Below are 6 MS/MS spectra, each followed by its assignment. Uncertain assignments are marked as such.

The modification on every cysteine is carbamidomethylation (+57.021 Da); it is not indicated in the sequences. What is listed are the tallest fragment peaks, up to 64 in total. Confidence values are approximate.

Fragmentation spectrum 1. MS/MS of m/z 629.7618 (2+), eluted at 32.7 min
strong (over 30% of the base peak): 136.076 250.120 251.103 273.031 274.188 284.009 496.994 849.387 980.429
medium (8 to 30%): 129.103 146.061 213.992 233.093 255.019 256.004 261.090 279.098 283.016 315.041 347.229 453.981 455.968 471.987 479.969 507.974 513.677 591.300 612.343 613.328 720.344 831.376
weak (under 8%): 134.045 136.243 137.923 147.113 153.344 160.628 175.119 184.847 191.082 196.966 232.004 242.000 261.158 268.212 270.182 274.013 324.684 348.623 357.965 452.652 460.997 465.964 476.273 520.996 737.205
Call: N(+0.98)YMEEDESLK [high, 99%]
Calculated mass: 1257.5071 Da; Error: +1.5 ppm; Order not shown by the fragments: N1-Y2, S8-L9
Fragment ions: 129.103 = y1-H2O, 136.076 = immonium Y, 147.113 = y1, 251.103 = a2, 261.090 = b2-H2O, 279.098 = b2, 347.229 = y3, 476.273 = y4, 591.300 = y5, 720.344 = y6, 831.376 = y7-H2O, 849.387 = y7, 980.429 = y8

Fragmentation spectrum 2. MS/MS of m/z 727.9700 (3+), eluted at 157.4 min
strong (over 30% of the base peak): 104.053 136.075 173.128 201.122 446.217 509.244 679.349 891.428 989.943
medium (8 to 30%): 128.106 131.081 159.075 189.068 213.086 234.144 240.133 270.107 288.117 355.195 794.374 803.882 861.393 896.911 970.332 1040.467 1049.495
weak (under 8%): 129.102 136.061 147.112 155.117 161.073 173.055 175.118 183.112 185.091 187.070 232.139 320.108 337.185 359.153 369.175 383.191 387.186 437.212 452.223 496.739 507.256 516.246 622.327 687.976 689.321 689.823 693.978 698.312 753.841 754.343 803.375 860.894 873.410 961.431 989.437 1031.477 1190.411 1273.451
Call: MGMGN(+0.98)NYSGGYGTPDGLGGYGR [low, 50%] / MGMGNN(+0.98)YSGGYGTPDGLGGYGR [low, 45%]
Positional isomers that this scan does not fully resolve.
Fragment ions (first sequence): 104.053 = immonium M, 131.081 = internal GT-CO, 136.075 = immonium Y, 159.075 = internal GT, 161.073 = a2, 173.055 = internal GN(+0.98), 175.118 = y1, 185.091 = internal PD-CO, 189.068 = b2, 213.086 = internal PD, 232.139 = y2, 270.107 = internal PDG, 320.108 = b3, 383.191 = internal PDGL, 437.212 = y9-H2O++, 446.217 = y9++, 452.223 = y4, 496.739 = y10++, 509.244 = y5, 516.246 = y11-H2O++, 622.327 = y6, 679.349 = y7, 698.312 = y15-H2O++, 794.374 = y8, 873.410 = y9-H2O, 891.428 = y9, 970.332 = b10, 1031.477 = y11-H2O, 1049.495 = y11, 1190.411 = b12, 1273.451 = b13-H2O

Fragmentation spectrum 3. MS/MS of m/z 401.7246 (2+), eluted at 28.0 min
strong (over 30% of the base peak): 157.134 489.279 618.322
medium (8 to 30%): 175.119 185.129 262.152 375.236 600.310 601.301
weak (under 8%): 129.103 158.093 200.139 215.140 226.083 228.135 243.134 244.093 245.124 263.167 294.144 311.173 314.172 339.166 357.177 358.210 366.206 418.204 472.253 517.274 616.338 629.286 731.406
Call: ALENLSR [high, 99%]
Calculated mass: 801.4345 Da; Error: +0.2 ppm; Order not shown by the fragments: none
Fragment ions: 157.134 = a2, 158.093 = y1-NH3, 175.119 = y1, 185.129 = b2, 200.139 = internal NL-CO, 215.140 = internal LE-CO, 226.083 = internal EN-H2O, 228.135 = internal NL, 243.134 = internal LE, 244.093 = internal EN, 245.124 = y2-NH3, 262.152 = y2, 314.172 = b3, 339.166 = internal LEN-H2O, 357.177 = internal LEN, 358.210 = y3-NH3, 366.206 = y6++, 375.236 = y3, 472.253 = y4-NH3, 489.279 = y4, 600.310 = y5-H2O, 601.301 = y5-NH3, 618.322 = y5, 731.406 = y6

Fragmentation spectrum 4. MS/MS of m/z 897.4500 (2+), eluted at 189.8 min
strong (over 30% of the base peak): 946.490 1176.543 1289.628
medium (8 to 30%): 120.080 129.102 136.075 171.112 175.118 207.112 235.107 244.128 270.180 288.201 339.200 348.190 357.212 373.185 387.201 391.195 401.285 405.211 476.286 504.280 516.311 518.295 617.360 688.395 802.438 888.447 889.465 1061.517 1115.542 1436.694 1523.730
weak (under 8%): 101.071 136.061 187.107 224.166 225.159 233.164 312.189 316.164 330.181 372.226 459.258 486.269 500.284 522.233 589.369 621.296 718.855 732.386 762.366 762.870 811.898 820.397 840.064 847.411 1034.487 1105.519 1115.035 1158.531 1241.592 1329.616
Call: IGVSFIDDGSNATDLLR with an M+1 precursor [fairly high, 90%]
Calculated mass: 1791.9003 Da; Order not shown by the fragments: I1-G2
Fragment ions: 120.080 = immonium F, 171.112 = b2, 175.118 = y1, 187.107 = internal VS, 207.112 = internal SF-CO, 235.107 = internal SF, 244.128 = internal GVS, 270.180 = b3, 288.201 = y2, 330.181 = internal SFI-H2O, 339.200 = b4-H2O, 348.190 = internal SFI, 357.212 = b4, 391.195 = internal GVSF, 401.285 = y3, 476.286 = a5, 486.269 = b5-H2O, 504.280 = b5, 516.311 = y4, 589.369 = a6, 617.360 = b6, 688.395 = y6, 718.855 = y13++, 732.386 = b7, 762.366 = y14++, 762.870 = y14++ isotope, 802.438 = y7, 811.898 = y15++, 847.411 = b8, 888.447 = p-NH3++, 889.465 = y8, 946.490 = y9, 1061.517 = y10, 1105.519 = b11, 1158.531 = b12-H2O, 1176.543 = b12, 1289.628 = y12, 1436.694 = y13, 1523.730 = y14

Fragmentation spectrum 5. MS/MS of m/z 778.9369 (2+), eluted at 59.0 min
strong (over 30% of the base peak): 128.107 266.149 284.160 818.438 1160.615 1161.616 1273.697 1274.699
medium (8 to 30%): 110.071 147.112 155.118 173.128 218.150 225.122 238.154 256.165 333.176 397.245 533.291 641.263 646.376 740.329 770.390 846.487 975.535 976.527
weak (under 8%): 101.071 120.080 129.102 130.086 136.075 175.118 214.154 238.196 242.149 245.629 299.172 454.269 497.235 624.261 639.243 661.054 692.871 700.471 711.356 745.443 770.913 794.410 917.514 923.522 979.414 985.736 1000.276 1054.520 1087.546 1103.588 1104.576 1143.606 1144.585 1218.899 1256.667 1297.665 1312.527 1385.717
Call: (+42.01)-IQIGQETVITVDAK [fairly high, 90%]
Calculated mass: 1555.8457 Da; Error: +8.7 ppm; Order not shown by the fragments: I1-Q2, T10-V11
Fragment ions: 101.071 = immonium Q, 128.107 = a1, 129.102 = y1-H2O, 130.086 = y1-NH3, 147.112 = y1, 214.154 = internal QI-CO, 218.150 = y2, 242.149 = internal QI, 256.165 = a2, 266.149 = b2-H2O, 284.160 = b2, 299.172 = internal QIG, 333.176 = y3, 397.245 = b3, 454.269 = b4, 533.291 = y5, 646.376 = y6, 692.871 = y13-NH3++, 745.443 = y7, 794.410 = b7-H2O, 846.487 = y8, 975.535 = y9, 1103.588 = y10, 1160.615 = y11, 1161.616 = y11 isotope, 1256.667 = y12-NH3, 1273.697 = y12, 1274.699 = y12 isotope

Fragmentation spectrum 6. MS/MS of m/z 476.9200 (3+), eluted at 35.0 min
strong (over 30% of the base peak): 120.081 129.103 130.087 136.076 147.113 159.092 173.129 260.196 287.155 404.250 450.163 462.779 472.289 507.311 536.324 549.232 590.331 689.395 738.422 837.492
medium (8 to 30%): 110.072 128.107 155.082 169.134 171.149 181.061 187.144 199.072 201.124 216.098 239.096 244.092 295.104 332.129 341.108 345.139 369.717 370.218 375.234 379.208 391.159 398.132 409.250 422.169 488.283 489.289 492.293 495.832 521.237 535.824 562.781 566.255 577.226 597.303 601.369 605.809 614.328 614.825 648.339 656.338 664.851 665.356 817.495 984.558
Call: VTN(+0.98)EFVHINNLK [fairly high, 95%]
Calculated mass: 1427.7409 Da; Error: -1.9 ppm; Order not shown by the fragments: N3-E4
Fragment ions: 110.072 = immonium H, 120.081 = immonium F, 129.103 = y1-H2O, 130.087 = y1-NH3, 147.113 = y1, 173.129 = a2, 201.124 = b2, 260.196 = y2, 369.717 = y6++, 488.283 = y4, 601.369 = y5, 605.809 = y10-H2O++, 614.825 = y10++, 656.338 = y11-H2O++, 665.356 = y11++, 738.422 = y6, 837.492 = y7, 984.558 = y8

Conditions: Material from Homo sapiens was analysed. Protease used: trypsin. Fragmentation | HCD.